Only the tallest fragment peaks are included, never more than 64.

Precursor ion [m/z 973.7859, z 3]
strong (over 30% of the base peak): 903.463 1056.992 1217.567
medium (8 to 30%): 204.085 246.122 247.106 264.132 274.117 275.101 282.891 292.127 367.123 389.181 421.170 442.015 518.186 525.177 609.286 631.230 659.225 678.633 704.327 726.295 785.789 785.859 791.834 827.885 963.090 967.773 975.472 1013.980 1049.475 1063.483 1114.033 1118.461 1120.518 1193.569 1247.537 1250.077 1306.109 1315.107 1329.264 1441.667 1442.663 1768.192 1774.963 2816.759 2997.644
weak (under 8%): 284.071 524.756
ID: QYEDGTISSNAVNVSHPGC[+57.0215]PPQSGYVR (0.90)
Calculated mass: 2918.3253 Da
Error: +3.6 ppm
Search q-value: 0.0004
From protein: StAR related lipid transfer domain containing 5 (STARD5, A0A671TSB4)
Residues whose order the peaks leave open: Q1-Y2, D4-I7, S8-V12, N13-V14, S15-H16, P20-R27
Ions assigned: 903.463 is y(8)+; 1063.483 is y(9)+ +C[+57.0215]; 1120.518 is y(10)+ +G; 1217.567 is y(11)+ +P; 609.286 is y(11)++; 1441.667 is y(13)+ +SH; 827.885 is y(15)++ +NV; 1056.992 is y(20)++; 1250.077 is y(24)++; 292.127 is b(2)+ +QY; 421.170 is b(3)+ +E; 274.117 is b(2)-H2O+; 275.101 is b(2)-NH3+; 518.186 is b(4)-H2O+; 1247.537 is b(12)-H2O+; 264.132 is a(2)+; 967.773 is precursor-H2O+++; 1442.663 is y(13)+ isotope

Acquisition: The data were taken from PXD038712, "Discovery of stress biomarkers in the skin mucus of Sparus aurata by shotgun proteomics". This one is from Sparus aurata. The sample: material: skin mucus; treatment: hypoxia. Protein cleavage by trypsin. The measurements were made on Q Exactive.